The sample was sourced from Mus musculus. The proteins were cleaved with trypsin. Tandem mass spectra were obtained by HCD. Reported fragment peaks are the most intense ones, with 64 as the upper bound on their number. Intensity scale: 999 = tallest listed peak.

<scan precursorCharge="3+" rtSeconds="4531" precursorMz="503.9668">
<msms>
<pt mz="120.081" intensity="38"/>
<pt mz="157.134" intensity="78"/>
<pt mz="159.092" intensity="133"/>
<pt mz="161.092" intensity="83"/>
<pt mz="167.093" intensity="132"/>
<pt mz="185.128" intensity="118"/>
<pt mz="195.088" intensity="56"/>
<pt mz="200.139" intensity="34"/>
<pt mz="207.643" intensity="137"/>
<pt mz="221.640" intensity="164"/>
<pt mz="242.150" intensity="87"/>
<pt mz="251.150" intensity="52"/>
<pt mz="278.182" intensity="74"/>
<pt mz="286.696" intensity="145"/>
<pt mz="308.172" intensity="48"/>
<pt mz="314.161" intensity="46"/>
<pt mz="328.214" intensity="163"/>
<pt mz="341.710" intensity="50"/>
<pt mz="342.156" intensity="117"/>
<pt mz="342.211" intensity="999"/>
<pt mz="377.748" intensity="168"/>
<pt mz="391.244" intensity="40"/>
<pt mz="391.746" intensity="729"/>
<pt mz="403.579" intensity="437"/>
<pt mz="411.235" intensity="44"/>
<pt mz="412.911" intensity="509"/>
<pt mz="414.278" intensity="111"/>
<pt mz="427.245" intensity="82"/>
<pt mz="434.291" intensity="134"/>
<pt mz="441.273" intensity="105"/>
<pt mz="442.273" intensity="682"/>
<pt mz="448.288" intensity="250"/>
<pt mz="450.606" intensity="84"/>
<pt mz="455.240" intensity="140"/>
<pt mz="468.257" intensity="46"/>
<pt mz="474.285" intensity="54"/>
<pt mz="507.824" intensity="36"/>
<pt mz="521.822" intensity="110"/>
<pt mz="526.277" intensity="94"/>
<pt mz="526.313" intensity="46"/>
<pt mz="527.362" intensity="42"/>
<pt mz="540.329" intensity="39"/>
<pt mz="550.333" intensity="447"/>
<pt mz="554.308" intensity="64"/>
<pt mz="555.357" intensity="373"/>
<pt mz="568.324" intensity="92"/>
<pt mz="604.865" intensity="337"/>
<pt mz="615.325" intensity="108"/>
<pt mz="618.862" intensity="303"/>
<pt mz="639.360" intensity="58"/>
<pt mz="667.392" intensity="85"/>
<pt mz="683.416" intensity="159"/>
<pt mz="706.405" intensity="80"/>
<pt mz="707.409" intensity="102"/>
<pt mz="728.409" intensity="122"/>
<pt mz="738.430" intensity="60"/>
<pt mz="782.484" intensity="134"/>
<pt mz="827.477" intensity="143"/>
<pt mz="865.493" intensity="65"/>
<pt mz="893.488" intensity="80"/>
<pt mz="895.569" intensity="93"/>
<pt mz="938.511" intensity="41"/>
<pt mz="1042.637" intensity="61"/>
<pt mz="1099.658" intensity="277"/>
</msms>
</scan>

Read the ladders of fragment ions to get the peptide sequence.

The neutral mass of the precursor (m/z 503.9668, 3+) is 1508.879 Da.

The y ladder begins at 19.018 (water plus a proton) and is read from the C-terminus:
y2 161.092: +142.074 = perhaps A + A
y4 411.235: +250.143 = tentatively H + L/I, order unknown
y5 468.257: +57.022 = G
y6 615.325: +147.068 = F
y7 728.409: +113.084 = L/I
y8 827.477: +99.068 = V
Difference between MH+ and the last y ion: 682.41 = a gap, not read here

The b ions, taken from the N-terminus, build up from a proton (1.007):
b1 442.273: +441.266 = H with the terminal +304.21
b2 555.357: +113.084 = L/I
b3 683.416: +128.059 = Q
b4 782.484: +99.068 = V
b5 895.569: +113.085 = L/I
b6 1042.637: +147.068 = F
b7 1099.658: +57.021 = G

Putting the steps together: [+304.2071]-HLQVLFG[250.143][142.074]. This is not a full sequence. Mass does not tell L from I, so L stands for either.

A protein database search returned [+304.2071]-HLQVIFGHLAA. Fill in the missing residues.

The gap of 250.143 is HL, calculated 250.143.
The gap of 142.074 is AA, calculated 142.074.
Whole peptide: calculated 1508.879 Da, measured 1508.879.

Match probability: 99%
Ions assigned: immonium F at 120.08, internal LA-CO at 157.13, y2 at 161.09, internal GH-CO at 167.09, internal LA at 185.13, internal GH at 195.09, b1++ at 221.64, internal LQ at 242.15, internal HL at 251.15, b2++ at 278.18, internal GHL at 308.17, internal FGH at 342.16, b3++ at 342.21, b4++ at 391.75, y4 at 411.24, a1 at 414.28, b1 at 442.27, b5++ at 448.29, internal IFGH at 455.24, y5 at 468.26, b6++ at 521.82, a2 at 527.36, b7++ at 550.33, b2 at 555.36, y6 at 615.33, b8++ at 618.86, b3 at 683.42, y7 at 728.41, b4 at 782.48, y8 at 827.48, b5 at 895.57, y9-NH3 at 938.51, b6 at 1042.64, b7 at 1099.66